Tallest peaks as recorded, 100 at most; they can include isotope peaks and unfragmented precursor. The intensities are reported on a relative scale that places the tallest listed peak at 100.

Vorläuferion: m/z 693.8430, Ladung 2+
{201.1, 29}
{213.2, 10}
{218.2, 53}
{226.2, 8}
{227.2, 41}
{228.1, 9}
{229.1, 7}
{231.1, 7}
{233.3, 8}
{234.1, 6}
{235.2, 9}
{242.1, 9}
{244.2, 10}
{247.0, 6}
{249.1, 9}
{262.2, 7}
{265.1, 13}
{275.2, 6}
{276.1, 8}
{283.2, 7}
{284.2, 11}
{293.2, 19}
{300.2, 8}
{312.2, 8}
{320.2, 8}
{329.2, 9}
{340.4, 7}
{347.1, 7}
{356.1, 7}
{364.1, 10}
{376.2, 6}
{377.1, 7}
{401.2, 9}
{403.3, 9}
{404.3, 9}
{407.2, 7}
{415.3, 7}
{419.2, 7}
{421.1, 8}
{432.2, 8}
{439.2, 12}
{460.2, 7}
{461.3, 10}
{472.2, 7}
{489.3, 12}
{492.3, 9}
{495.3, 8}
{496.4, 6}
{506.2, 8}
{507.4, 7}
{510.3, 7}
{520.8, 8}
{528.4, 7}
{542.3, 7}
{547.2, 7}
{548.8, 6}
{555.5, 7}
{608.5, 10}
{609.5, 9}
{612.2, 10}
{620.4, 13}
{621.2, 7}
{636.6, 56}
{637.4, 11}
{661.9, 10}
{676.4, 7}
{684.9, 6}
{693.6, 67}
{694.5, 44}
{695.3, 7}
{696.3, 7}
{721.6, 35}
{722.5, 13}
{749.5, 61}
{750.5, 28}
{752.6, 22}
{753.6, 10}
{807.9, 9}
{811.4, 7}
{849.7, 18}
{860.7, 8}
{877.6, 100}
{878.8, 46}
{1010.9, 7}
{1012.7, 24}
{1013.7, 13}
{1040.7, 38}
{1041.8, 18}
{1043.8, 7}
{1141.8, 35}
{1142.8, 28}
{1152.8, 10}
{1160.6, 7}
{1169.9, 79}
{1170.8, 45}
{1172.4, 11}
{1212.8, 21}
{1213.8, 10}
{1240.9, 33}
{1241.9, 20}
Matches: {"RNFAFIQYEAQ": "high, 99%"}
Modifications: none
Chemical formula: C64H91N17O18
Precursor error: -1.0 ppm
Bonds covered: 7 of 10
Peptide ends: one end was not made by the enzyme
Peaks accounted for: 218.2 [y2], 329.2 [y3-H2O], 401.2 [b3-NH3], 489.3 [b4], 510.3 [y4], 620.4 [y5-H2O], 621.2 [y5-H2O 13C], 636.6 [b5], 637.4 [b5 13C], 749.5 [b6], 750.5 [b6 13C], 860.7 [b7-NH3], 877.6 [b7], 878.8 [b7 13C], 1040.7 [b8], 1041.8 [b8 13C], 1152.8 [b9-NH3], 1169.9 [b9], 1170.8 [b9 13C], 1212.8 [y10-H2O or a10], 1240.9 [b10], 1241.9 [b10 13C]

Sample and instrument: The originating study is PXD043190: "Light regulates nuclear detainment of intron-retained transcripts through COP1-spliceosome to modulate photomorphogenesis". The biological source of the sample is Arabidopsis thaliana. Recorded for this sample: genotype: DCS4 overexpression (Flag tag); treatment: immunoprecipitation bait DCS4 (Flag tag). The digest was prepared with trypsin. Instrument and fragmentation method: Orbitrap Fusion, HCD. Fragment masses are of low resolution, good to about 0.5 m/z.